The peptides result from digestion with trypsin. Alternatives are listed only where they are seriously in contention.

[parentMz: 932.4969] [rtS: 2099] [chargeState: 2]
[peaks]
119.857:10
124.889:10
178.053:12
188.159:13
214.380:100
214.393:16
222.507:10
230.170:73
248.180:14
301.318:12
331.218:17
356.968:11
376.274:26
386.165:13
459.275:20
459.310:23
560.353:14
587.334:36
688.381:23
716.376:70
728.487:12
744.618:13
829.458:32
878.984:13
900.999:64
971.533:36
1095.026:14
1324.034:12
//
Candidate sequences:
1) (tmt)-TQQEIPNAETM(ox)K(tmt): 99%
Calculated mass: 1862.9814 Da
Cleavages seen: 6 of 11
Stretches of unproven order: P6-M11
Assigned peaks:
  230.170 tag ion
  331.218 b1
  376.274 y1
  386.165 internal QQE
  459.275 b2
  459.310 y2-CH4SO
  587.334 b3
  688.381 a4
  716.376 b4
  829.458 b5
  971.533 y7-CH4SO